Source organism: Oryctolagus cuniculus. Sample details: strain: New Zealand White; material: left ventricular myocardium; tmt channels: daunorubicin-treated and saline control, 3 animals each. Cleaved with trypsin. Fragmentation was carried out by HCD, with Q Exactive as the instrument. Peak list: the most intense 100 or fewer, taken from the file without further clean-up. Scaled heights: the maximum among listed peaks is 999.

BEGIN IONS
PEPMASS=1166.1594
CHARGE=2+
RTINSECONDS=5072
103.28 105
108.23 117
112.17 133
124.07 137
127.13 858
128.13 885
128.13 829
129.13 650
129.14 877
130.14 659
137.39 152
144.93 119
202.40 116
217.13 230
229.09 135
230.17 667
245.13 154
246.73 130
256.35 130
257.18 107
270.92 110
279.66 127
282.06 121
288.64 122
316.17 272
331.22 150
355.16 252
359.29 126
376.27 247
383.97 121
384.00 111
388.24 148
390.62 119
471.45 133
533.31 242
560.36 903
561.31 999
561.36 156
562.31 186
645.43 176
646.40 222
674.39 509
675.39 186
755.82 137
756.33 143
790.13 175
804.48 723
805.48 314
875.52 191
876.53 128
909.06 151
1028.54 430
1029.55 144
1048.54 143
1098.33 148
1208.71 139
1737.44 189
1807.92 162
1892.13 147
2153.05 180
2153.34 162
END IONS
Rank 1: (tmt)-TTELPAADPFALAPFPSK(tmt), probability 90%
Modified residues: a TMT 6/10/11-plex tag on the N-terminus and a TMT 6/10/11-plex tag on K18; Mass error: +4.9 ppm; Bonds covered: 8 of 17; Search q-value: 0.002; Protein match: non-specific serine/threonine protein kinase (AAK1, A0A5F9CB44); Position in protein: 1282-1299; Organism: Oryctolagus cuniculus; Observed mass: 2330.304 Da; Residues the ladder does not order: T2-E3, P5-D8, P9-L12, P14-F15, P16-S17
Fragment ions:
ion	m/z
tag reporter	127.13
tag reporter	128.13
tag reporter	128.13
tag reporter	129.13
tag reporter	129.14
tag reporter	130.14
PF-CO internal	217.13
intact tag	230.17
PF internal	245.13
PFA internal	316.17
b1	331.22
PAAD internal	355.16
y1	376.27
a3	533.31
y3	560.36
b3	561.31
y3 13C	561.36
b3 13C	562.31
a4	646.40
b4	674.39
b4 13C	675.39
y5	804.48
y5 13C	805.48
y6	875.52
y6 13C	876.53
b8	1028.54